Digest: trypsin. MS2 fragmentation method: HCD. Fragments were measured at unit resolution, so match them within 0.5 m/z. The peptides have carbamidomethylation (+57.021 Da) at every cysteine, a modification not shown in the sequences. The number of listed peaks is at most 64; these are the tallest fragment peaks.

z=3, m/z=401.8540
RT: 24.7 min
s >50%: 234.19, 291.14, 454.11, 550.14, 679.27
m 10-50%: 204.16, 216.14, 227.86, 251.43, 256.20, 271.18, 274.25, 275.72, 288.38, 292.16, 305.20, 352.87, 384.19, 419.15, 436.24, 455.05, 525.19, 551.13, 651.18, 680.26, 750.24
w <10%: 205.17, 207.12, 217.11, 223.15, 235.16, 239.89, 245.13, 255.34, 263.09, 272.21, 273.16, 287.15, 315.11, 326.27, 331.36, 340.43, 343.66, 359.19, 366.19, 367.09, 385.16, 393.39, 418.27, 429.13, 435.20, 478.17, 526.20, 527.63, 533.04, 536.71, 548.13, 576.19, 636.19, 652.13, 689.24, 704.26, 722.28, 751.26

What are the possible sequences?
{"MRFDEAYSGK": "high, 99%"}

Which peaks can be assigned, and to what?
y3: 291.14
b4: 550.14
b5: 679.27
y4: 454.11
y2: 204.16
b6: 750.24
y5: 525.19
b4 isotope: 551.13
b5 isotope: 680.26
y4 isotope: 455.05
b4^2: 275.72
b6 isotope: 751.26
y5^2: 263.09
y9^2: 536.71
b3: 435.20
y5 isotope: 526.20

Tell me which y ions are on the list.
y2, y3, y4, y5 and y9.

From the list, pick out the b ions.
b3, b4, b5 and b6.